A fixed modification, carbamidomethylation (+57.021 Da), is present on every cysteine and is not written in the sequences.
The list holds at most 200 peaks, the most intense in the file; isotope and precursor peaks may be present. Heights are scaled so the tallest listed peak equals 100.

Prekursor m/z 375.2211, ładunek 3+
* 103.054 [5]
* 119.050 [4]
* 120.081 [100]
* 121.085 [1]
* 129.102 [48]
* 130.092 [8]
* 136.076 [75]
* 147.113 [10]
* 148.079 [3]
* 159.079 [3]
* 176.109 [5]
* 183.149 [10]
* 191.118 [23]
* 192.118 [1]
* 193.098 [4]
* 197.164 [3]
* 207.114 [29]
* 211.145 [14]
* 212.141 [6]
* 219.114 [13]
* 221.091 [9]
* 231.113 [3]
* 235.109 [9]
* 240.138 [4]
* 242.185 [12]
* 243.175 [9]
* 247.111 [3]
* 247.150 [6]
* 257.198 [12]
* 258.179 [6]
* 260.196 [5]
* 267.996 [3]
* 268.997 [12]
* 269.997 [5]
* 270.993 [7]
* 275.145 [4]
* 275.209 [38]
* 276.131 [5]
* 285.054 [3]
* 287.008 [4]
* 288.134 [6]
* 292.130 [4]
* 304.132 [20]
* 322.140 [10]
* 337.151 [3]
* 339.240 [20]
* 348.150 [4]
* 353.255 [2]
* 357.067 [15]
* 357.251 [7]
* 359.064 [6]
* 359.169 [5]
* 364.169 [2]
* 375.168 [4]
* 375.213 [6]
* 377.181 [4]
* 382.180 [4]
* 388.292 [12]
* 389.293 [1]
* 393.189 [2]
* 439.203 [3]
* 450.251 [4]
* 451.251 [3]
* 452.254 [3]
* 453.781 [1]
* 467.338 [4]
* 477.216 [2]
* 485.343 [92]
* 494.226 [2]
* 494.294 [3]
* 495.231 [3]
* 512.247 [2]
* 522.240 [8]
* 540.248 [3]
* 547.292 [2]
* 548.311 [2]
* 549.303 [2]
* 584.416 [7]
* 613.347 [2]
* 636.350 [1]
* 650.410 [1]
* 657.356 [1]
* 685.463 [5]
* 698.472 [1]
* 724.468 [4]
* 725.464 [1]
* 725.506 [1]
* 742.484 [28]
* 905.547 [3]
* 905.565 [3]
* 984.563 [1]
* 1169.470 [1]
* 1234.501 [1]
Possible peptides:
1) FAYGTVPLKK (0.99)
Modifications: none
Molecular formula: C55H86N12O13
Monoisotopic mass: 1122.6437 Da
Precursor mass error: -2.0 ppm
Explained intensity: 76%
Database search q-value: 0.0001
Protein match: Beta-galactosidase (GLB1, G1SPR5)
Location: 496-505
Neutral mass: 1122.641 Da
Order not fixed by the main ion series: F1-A2
Assigned peaks:
m/z 120.081: imm. F
m/z 485.343: y4
m/z 136.076: imm. Y
m/z 129.102: y1-H2O
m/z 275.209: y2
m/z 207.114: AY-CO internal
m/z 742.484: y7
m/z 191.118: a2
m/z 339.240: PLK internal
m/z 304.132: YGT-H2O internal
m/z 211.145: PL internal
m/z 219.114: b2
m/z 388.292: y3
m/z 242.185: LK internal
m/z 257.198: y2-H2O
m/z 183.149: PL-CO internal
m/z 322.140: YGT internal
m/z 147.113: y1
m/z 221.091: YG internal
m/z 243.175: y4 2+
m/z 235.109: AY internal
m/z 522.240: b5-H2O
m/z 584.416: y5
m/z 258.179: y2-NH3
m/z 685.463: y6
m/z 382.180: b3
m/z 467.338: y4-H2O
m/z 193.098: YG-CO internal
m/z 292.130: AYG internal
m/z 724.468: y7-H2O
m/z 439.203: b4
m/z 540.248: b5
m/z 905.547: y8
m/z 364.169: b3-H2O
m/z 121.085: imm. F iso1
m/z 389.293: y3 iso1

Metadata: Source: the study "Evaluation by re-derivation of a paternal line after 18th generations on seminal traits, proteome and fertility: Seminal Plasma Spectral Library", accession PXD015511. Sample from Oryctolagus cuniculus. The sample: strain: paternal line R; material: seminal plasma; extract: 1D SDS-PAGE gel slices, in-gel trypsin digest. The protease here was trypsin. What were the spectra measured on? TripleTOF 5600.